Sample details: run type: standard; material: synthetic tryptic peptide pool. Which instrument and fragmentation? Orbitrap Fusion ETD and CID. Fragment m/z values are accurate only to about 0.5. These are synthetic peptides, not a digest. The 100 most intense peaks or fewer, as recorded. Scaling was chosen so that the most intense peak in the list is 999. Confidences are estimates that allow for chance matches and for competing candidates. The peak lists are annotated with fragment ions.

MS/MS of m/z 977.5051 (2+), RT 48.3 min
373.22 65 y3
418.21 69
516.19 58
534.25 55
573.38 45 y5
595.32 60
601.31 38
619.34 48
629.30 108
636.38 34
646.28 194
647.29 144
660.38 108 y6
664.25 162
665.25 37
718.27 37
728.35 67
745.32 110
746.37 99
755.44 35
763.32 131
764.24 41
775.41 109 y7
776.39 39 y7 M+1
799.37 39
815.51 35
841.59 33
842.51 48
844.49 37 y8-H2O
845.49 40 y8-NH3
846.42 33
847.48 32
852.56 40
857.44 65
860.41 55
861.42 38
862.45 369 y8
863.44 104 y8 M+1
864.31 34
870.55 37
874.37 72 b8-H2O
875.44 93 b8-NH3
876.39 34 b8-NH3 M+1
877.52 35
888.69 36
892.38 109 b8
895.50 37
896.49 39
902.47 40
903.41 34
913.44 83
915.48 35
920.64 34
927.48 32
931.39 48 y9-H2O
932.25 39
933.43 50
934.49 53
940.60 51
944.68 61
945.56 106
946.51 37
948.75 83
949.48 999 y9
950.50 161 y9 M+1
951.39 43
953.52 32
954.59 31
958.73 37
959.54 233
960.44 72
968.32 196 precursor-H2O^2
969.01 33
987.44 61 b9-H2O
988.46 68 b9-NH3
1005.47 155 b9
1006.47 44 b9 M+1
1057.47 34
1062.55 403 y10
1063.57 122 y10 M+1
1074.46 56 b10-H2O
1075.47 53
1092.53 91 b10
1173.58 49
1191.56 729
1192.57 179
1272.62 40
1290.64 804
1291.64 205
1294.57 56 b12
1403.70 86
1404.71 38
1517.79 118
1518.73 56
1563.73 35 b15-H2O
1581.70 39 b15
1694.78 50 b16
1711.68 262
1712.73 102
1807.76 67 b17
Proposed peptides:
1. YGENIVESLSSDSSLLLK: likely, 75%